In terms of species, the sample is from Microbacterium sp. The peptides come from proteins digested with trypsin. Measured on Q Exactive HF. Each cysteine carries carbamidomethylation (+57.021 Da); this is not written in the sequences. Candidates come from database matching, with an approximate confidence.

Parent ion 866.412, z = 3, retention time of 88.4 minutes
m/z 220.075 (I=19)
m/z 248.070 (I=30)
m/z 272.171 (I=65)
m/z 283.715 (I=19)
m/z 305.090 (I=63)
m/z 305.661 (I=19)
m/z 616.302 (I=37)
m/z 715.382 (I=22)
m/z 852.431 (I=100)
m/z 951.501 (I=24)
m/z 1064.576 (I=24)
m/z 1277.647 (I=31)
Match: CSGADSEGTLNDVNLLVHVSQEPR
Est. probability: 90%
Chemical formula: C106H173N33O41S
Share of listed intensity explained: 85%
Cleavages seen: 8 of 23
From protein: LCP family protein (PWF71_03260, A0AAJ5VCF9)
Precursor neutral mass: 2596.214 Da
Explained peaks:
ion	m/z
a2+	220.075
b2+	248.070
y2+	272.171
b3+	305.090
y5+	616.302
y6+	715.382
y7+	852.431
y8+	951.501
y9+	1064.576